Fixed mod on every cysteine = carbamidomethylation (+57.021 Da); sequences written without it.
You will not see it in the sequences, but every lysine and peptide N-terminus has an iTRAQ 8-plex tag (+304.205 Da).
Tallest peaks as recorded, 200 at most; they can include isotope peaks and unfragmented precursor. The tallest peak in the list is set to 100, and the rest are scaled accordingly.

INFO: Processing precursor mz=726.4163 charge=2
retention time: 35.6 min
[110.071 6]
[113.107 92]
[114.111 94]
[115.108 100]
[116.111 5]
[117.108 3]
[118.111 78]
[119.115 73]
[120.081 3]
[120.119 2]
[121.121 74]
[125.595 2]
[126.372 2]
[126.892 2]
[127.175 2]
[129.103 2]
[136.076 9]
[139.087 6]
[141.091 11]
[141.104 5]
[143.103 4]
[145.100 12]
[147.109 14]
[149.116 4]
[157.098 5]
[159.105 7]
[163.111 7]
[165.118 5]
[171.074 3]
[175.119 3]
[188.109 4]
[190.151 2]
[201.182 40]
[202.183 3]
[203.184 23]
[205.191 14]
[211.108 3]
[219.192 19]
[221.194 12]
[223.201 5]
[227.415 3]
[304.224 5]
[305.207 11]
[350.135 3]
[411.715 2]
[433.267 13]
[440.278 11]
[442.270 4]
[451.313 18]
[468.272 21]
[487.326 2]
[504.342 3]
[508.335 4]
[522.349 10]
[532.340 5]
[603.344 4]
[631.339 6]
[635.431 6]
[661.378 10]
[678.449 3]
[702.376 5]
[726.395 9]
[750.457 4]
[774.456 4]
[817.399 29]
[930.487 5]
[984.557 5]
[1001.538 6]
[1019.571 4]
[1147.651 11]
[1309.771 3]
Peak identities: y1 (451.313); y2 (522.349); y3 (635.431); y4 (750.457); y6 (984.557); b1 (468.272); b2 (631.339); b3 (702.376); b4 (817.399); b5 (930.487); b6 (1001.538); y2-H2O (504.342); a1 (440.278); a2 (603.344); immonium Y (136.076); intact tag (305.207); reporter (113.107); reporter (114.111); reporter (115.108); reporter (116.111); reporter (117.108); reporter (118.111); reporter (119.115); reporter (120.119); reporter (121.121)
Match: YYADIAK
P(correct): 99%
Mods: only the fixed ones
Molecular formula: C54[13C]14H106N14[15N]2O18
Share of listed intensity explained: 68%
Measured neutral mass: 1450.818 Da

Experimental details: The biological material was derived from Capra hircus. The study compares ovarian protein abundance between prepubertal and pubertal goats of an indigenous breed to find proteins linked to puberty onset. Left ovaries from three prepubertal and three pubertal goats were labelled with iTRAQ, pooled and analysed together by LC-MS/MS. Sample details: strain: Anhui white goat; material: ovary; itraq mix: prepubertal and pubertal ovaries. The proteins underwent trypsin digestion. Acquisition was done on Q Exactive HF.